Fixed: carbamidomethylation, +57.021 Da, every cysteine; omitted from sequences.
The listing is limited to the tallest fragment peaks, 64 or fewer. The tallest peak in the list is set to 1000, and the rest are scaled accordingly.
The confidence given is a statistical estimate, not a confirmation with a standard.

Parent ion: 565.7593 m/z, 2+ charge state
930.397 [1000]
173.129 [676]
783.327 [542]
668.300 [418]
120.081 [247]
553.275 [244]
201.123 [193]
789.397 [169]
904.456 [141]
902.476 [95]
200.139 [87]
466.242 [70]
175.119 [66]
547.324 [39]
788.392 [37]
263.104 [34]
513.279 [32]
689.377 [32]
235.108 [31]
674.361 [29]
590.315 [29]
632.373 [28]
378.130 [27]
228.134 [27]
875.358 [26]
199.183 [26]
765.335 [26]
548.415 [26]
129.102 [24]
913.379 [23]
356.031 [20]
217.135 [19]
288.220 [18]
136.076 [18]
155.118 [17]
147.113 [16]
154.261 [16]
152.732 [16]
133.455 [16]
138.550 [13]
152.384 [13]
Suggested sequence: SLFDDSGFSR [99%]
Modified residues: none; Elemental formula: C49H71N13O18; Monoisotopic mass: 1129.5040 Da; Cleavages seen: 6 of 9; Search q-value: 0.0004; Taxon: Spodoptera frugiperda; Precursor neutral mass: 1129.504 Da; Order taken from the database: S1-L2, G7-S9
Interpreted peaks: 120.081 imm F | 173.129 a2 | 175.119 y1 | 201.123 b2 | 235.108 int FS | 263.104 int FD | 378.130 int FDD | 466.242 y4 | 553.275 y5 | 668.300 y6 | 783.327 y7 | 930.397 y8

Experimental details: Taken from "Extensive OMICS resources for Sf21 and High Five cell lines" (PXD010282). Species in the dataset: Spodoptera frugiperda and Trichoplusia ni. Sample conditions: strain: High Five; material: cells; extract: tryptic peptides, high pH reversed-phase prefractionated; method: MaxQuant Andromeda peak list, HCD FTMS. The digesting enzyme was trypsin. Fragment m/z values are singly charged equivalents where a charge could be assigned, and as recorded otherwise.